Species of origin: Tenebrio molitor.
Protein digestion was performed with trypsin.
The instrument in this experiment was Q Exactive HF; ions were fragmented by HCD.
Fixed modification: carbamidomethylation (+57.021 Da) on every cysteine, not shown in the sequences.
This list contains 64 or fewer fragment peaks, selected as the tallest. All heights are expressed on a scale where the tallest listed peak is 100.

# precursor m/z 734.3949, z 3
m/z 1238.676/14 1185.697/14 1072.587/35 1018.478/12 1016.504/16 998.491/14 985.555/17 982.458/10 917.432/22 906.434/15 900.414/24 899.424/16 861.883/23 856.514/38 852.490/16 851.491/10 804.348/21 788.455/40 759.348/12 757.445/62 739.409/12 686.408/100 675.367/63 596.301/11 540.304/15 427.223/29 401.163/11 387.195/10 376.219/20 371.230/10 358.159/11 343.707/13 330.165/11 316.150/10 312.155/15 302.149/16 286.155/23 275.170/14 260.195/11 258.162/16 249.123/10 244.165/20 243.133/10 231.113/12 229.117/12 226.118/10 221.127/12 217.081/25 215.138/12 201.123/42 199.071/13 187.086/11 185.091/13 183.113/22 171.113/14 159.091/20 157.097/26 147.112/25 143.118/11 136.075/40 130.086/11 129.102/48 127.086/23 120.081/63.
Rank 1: VWTSNTDLVLSEVAPSIEIK
Confidence: 99%
Alternative assignments: none in contention
Calculated monoisotopic mass: 2200.1627 Da
Bond coverage: 11 of 19
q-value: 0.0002
From protein: Apolipophorin (GEV33_014302, A0A8J6LD42)
Position in protein: 1849-1868
Assigned peaks: 129.10 y_1-H2O, 130.09 y_1-NH3, 147.11 y_1, 159.09 W immonium, 258.16 a_2, 260.20 y_2, 286.16 b_2, 312.16 TDL-H2O internal, 316.15 SEV internal, 330.17 TDL internal, 343.71 y_6 2+, 371.23 y_3-H2O, 540.30 PSIEI internal, 686.41 y_6, 757.45 y_7, 804.35 b_7, 856.51 y_8, 899.42 b_8-H2O, 900.41 b_8-NH3, 917.43 b_8, 985.56 y_9, 998.49 b_9-H2O, 1016.50 b_9, 1072.59 y_10